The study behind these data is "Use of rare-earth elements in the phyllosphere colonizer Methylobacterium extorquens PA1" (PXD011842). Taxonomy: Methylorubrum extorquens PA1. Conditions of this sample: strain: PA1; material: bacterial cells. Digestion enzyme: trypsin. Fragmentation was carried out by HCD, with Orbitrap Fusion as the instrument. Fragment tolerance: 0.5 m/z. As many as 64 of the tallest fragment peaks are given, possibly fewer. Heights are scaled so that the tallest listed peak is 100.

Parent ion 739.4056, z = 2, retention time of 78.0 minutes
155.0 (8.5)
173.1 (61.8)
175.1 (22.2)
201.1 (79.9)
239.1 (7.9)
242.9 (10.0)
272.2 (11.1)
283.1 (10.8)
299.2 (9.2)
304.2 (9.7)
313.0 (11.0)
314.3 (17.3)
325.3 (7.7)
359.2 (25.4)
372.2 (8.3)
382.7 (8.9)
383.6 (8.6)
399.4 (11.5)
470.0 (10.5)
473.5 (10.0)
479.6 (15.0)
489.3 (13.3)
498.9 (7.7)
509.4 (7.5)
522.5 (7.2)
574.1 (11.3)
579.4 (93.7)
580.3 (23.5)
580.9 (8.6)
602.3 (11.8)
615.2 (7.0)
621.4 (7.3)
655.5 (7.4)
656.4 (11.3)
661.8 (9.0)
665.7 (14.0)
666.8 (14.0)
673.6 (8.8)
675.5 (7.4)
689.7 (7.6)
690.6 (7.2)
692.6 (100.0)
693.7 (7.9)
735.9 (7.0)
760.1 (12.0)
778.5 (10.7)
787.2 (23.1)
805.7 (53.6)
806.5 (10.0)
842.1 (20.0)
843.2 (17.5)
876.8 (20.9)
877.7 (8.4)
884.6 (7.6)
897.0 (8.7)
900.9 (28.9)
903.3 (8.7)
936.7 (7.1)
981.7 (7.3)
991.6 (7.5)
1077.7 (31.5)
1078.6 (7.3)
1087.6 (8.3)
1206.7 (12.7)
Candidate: SLAESNAIIGYLAR [99%]
Error: +2.0 ppm; Backbone bonds with an ion: 10 of 13; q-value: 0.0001; Neutral mass: 1476.797 Da; Residues the ladder does not order: S1-L2, S5-N6, L12-A13
What each peak is:
m/z 175.1: y1
m/z 359.2: y3
m/z 522.5: y4
m/z 579.4: y5
m/z 692.6: y6
m/z 805.7: y7
m/z 876.8: y8
m/z 1077.7: y10
m/z 1206.7: y11
m/z 201.1: b2
m/z 272.2: b3
m/z 602.3: b6
m/z 675.5: y6-NH3
m/z 655.5: b7-H2O
m/z 656.4: b7-NH3
m/z 173.1: a2
m/z 580.3: y5+i
m/z 693.7: y6+i
m/z 806.5: y7+i
m/z 877.7: y8+i
m/z 1078.6: y10+i